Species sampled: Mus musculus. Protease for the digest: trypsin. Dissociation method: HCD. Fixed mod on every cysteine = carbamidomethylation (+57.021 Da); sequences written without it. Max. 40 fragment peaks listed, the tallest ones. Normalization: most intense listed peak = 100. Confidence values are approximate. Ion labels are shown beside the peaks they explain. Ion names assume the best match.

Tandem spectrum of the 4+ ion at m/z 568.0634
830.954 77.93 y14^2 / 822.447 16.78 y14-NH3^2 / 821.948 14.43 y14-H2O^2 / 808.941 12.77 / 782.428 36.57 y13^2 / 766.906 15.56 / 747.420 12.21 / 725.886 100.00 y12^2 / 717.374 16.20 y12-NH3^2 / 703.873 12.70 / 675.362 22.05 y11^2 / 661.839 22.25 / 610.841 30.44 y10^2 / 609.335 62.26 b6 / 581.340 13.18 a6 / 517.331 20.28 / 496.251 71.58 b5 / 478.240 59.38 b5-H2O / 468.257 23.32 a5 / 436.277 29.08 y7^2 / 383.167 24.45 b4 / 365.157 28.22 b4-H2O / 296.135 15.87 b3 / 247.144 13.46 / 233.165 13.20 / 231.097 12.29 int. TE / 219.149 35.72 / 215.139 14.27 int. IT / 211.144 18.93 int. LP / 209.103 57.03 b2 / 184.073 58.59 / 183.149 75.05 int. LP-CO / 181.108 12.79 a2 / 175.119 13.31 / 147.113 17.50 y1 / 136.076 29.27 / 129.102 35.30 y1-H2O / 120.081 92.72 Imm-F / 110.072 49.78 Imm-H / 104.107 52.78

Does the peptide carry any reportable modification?
No modifications to list.

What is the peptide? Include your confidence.
HASSILPITEFSDITRRTPK (99%)

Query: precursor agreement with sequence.
Calculation gives m/z 568.0629, hence an error of +0.8 ppm.